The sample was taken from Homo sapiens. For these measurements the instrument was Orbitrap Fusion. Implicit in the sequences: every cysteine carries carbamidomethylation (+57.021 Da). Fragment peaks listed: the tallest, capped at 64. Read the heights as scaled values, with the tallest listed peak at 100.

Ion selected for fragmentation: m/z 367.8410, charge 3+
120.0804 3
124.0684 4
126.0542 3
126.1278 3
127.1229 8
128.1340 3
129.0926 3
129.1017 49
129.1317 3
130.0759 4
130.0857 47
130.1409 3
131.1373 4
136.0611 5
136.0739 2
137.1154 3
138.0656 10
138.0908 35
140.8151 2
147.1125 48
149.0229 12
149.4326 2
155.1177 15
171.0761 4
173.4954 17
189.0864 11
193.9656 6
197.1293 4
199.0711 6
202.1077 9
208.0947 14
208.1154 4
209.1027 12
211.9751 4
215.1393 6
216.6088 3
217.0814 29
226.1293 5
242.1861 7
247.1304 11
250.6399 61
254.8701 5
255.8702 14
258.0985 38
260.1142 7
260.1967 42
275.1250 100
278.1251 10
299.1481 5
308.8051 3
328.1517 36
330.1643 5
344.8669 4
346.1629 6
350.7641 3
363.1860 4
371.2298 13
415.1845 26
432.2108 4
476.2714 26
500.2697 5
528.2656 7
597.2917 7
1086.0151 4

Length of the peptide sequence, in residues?
9 amino acid residues.

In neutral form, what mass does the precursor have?
1100.501 Da, calculated as (m/z − 1.00728) × 3.

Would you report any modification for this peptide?
Yes. Modification entry: phosphorylation on S4.

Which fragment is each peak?
y1 147.11, y2 260.20, y4 476.27, b2 275.13, b2(2+) 138.07, b3 346.16, y1-H2O 129.10, y1-NH3 130.09, y2-H2O 242.19, y3-H2O 371.23, b3-H2O 328.15, b4-H3PO4 415.18, b4-H3PO4(2+) 208.09, b5-H3PO4 528.27, a2 247.13, SE-CO internal 189.09, SE-H2O internal 199.07, HA internal 209.10, SE internal 217.08, ISE internal 330.16

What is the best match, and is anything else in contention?
HHAS(ph)ISELK (prob. 99%)

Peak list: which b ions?
b2 and b3.

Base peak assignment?
For m/z 275.1250, the assignment is b2: the first 2 residues (HH), charge 1+.

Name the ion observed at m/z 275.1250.
m/z 275.1250 is identified as b2, representing the first 2 residues (HH), charge 1+.

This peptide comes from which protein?
Protein 4.1 (EPB41, P11171), residues 681 to 689.